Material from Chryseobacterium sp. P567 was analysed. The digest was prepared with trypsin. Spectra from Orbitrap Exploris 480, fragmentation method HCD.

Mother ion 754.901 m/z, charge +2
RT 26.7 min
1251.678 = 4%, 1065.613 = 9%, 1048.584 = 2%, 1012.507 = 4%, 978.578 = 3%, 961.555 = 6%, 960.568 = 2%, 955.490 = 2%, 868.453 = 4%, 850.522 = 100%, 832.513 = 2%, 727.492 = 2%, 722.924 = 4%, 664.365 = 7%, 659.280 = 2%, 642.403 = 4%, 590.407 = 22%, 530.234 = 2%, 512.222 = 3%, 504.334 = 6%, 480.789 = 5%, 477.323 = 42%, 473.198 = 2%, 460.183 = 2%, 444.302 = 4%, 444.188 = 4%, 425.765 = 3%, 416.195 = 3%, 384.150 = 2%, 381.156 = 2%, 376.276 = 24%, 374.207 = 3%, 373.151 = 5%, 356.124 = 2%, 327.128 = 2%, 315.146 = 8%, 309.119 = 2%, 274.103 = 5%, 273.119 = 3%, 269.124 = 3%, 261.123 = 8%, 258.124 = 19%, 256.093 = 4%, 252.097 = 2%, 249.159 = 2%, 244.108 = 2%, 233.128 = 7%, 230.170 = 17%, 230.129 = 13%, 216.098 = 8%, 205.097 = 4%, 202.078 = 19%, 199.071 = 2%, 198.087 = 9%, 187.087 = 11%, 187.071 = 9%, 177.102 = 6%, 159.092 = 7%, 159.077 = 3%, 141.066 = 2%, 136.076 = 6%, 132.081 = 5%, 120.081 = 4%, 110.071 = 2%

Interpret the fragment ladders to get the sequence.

At charge 2+, a precursor m/z of 754.901 gives a neutral mass of 1507.787 Da.

Series: y; read from: C-terminus; start: water plus a proton (19.018):
y1 376.276: +357.258 = K(+229.16)
y2 477.323: +101.047 = T
y3 590.407: +113.084 = L/I
y5 850.522: +260.115 = perhaps L/I + M(+15.99), or P + Y (order unknown)
y6 978.578: +128.056 = Q
y7 1065.613: +87.035 = S
y 1251.678: +186.065 = perhaps W, or A + D, or E + G (order unknown)
Last y ion to MH+: 257.12 = perhaps A + W, or E + Q (order unknown)

b ions in order from the N-terminus, measured from a proton (1.007):
b2 258.124: +257.117 = perhaps A + W, or E + Q (order unknown)
b3 315.146: +57.022 = G
b4 444.188: +129.042 = E
b6 659.280: +215.092 = perhaps N + T, or Q + S (order unknown)

From these steps alone: <257.117>GESQ<260.115>LTK(tmt). L stands for leucine or isoleucine, which have the same mass.

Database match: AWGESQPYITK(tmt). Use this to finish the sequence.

Gap 257.117 -> AW (257.116)
Gap 260.115 -> PY (260.116)
Its calculated mass is 1507.787 Da, and the precursor gives 1507.787.

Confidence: very strong, 99%
Peaks accounted for:
mz,ion
136.076,imm. Y
159.077,int GE-CO
159.092,imm. W
187.071,int GE
198.087,int SQ-H2O
216.098,int SQ
230.129,a2
230.170,tag ion
233.128,int PY-CO
244.108,int WG
256.093,int GES-H2O
258.124,b2
261.123,int PY
274.103,int GES
315.146,b3
373.151,int WGE
374.207,int PYI
376.276,y1
416.195,a4
425.765,y5^2
444.188,b4
460.183,int WGES
477.323,y2
480.789,y6-H2O^2
590.407,y3
659.280,b6
832.513,y5-H2O
850.522,y5
960.568,y6-H2O
961.555,y6-NH3
978.578,y6
1048.584,y7-NH3
1065.613,y7
1251.678,y9